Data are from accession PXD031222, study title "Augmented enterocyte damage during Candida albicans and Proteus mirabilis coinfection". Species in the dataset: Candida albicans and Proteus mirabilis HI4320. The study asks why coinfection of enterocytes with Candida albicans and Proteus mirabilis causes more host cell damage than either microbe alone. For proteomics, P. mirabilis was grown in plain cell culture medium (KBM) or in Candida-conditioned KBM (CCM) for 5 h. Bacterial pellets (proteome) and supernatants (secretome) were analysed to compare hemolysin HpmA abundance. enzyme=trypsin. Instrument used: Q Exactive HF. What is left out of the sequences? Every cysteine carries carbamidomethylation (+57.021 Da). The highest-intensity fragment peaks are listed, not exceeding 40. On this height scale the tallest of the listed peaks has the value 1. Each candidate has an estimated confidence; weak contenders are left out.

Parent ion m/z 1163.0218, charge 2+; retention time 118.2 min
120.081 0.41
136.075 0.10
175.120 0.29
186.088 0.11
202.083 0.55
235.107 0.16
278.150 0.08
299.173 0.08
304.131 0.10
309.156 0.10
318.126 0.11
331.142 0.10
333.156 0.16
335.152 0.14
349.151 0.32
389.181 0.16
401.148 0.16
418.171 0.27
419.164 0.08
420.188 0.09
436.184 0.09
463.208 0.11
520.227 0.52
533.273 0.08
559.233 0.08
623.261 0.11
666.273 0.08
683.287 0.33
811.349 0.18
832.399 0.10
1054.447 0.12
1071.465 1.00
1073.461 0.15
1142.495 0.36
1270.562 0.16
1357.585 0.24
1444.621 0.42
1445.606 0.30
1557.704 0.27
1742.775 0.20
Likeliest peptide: SNFSFGQLSSQAPYQYGQCR
Posterior probability: 0.99
Modifications: only the fixed ones | Molecular formula: C101H145N29O33S | Monoisotopic mass: 2324.0280 Da | Mass error: +0.4 ppm | Backbone bonds with an ion: 16 of 19 | From protein: Endonuclease I (endA, B4EX76) | Precursor neutral mass: 2324.029 Da | Order not fixed by the main ion series: S1-N2, G6-Q7, P13-Y14
Matched peaks:
- F immonium, 120.081
- Y immonium, 136.075
- y1, 175.120
- int. GQ, 186.088
- b2, 202.083
- int. FS, 235.107
- int. GQL, 299.173
- y2-17, 318.126
- b3-18, 331.142
- int. FGQ, 333.156
- y2, 335.152
- b3, 349.151
- int. PYQ, 389.181
- b4-18, 418.171
- b4-17, 419.164
- int. SFGQ, 420.188
- b4, 436.184
- y3, 463.208
- y4, 520.227
- y5-17, 666.273
- y5, 683.287
- y6, 811.349
- y8-17, 1054.447
- y8, 1071.465
- y9, 1142.495
- y10, 1270.562
- y11, 1357.585
- y12, 1444.621
- y13, 1557.704
- y15, 1742.775